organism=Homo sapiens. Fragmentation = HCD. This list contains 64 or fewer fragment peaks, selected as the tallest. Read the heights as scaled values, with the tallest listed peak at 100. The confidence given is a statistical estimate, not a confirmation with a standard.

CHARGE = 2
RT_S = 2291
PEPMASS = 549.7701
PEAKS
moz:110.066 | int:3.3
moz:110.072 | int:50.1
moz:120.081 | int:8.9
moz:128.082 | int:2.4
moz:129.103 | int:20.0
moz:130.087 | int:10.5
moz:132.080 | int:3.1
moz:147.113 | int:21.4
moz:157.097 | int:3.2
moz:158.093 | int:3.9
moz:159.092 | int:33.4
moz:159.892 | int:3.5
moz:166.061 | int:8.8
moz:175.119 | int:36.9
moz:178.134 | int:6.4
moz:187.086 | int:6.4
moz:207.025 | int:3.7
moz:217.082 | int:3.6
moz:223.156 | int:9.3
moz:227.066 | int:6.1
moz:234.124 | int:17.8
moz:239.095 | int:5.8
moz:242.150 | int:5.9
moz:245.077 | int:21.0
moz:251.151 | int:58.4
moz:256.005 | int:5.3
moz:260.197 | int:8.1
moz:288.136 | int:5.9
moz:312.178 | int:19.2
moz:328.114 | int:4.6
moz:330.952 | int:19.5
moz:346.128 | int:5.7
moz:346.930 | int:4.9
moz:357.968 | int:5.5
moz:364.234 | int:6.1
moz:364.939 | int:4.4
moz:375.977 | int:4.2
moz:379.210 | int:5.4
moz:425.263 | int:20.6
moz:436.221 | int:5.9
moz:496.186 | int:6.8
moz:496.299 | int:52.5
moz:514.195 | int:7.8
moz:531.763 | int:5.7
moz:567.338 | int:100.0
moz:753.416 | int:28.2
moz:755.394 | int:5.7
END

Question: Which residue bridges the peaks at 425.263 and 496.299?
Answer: A residue mass of 71.037, that of alanine (A), matches the observed gap of 71.036.

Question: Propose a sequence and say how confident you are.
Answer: EDTWAALHR
Chance of being right: 99%

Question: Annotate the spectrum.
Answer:
  567.338 y5
  251.151 internal-LH
  496.299 y4
  110.072 imm. H
  175.119 y1
  159.092 imm. W
  753.416 y6
  245.077 b2
  425.263 y3
  312.178 y2
  223.156 internal-LH-CO
  514.195 b4-H2O
  227.066 b2-H2O
  288.136 internal-TW
  346.128 b3
  328.114 b3-H2O
  158.093 y1-NH3
  217.082 a2

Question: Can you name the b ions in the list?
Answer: b2 and b3.